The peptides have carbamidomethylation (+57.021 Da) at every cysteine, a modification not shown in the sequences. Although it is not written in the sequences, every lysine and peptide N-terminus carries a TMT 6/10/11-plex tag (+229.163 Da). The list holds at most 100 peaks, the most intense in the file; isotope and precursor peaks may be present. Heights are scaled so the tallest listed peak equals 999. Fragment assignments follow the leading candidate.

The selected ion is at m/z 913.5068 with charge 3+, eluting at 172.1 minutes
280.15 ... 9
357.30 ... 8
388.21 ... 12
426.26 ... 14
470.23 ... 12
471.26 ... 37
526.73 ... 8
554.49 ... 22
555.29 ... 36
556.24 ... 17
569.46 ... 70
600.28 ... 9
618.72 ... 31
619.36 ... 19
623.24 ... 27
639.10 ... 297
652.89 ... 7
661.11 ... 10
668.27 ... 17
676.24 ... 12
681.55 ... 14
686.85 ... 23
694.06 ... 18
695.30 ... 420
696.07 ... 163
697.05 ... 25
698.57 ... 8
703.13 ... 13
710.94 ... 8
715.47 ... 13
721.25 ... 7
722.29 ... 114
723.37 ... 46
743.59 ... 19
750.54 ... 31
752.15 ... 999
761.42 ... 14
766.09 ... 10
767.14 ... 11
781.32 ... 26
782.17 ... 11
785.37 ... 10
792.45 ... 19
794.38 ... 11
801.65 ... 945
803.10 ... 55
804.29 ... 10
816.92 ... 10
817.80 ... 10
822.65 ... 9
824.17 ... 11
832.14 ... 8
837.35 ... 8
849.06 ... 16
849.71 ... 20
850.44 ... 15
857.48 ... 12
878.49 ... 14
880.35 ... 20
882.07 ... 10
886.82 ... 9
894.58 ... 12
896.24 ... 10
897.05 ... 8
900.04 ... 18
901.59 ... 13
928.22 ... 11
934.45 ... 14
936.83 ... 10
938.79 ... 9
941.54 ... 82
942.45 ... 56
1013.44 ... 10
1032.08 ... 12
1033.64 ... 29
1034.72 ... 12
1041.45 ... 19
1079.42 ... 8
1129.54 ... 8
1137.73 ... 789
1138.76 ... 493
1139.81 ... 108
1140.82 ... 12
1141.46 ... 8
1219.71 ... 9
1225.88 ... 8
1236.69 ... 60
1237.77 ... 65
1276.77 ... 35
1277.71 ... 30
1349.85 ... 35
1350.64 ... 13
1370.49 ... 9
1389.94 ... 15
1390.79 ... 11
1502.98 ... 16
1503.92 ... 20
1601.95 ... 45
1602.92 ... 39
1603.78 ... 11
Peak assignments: 941.54 (y8) | 471.26 (y8++) | 1137.73 (y10 +PV) | 569.46 (y10++) | 1236.69 (y11 +V) | 1349.85 (y12 +L) | 722.29 (b4) | 1033.64 (b7 +PDV) | 1276.77 (b9 +NE) | 639.10 (b9++) | 695.30 (b10++ +I) | 752.15 (b11++ +L) | 1601.95 (b12 +V) | 801.65 (b12++) | 723.37 (b4 M+1) | 942.45 (y8 M+1) | 1034.72 (b7 M+1) | 1138.76 (y10 M+1) | 1277.71 (b9 M+1) | 1602.92 (b12 M+1)
Top hit: MYVVPDVNEILVPVPEDLVVNR
Assignment confidence: 99%
Modified residues: only the fixed ones
Precursor error: +2.1 ppm
Intensity explained: 76%
Residues whose order the peaks leave open: M1-V4, P5-V7, N8-E9, P13-V14, P15-R22

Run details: The sample was taken from Paratrimastix pyriformis. Sample conditions: material: cells; tmt channels: differential centrifugation subcellular fractions (LOPIT). Protease: trypsin. Instrument: Orbitrap Fusion; fragmentation: CID. Fragment tolerance: 0.5 m/z.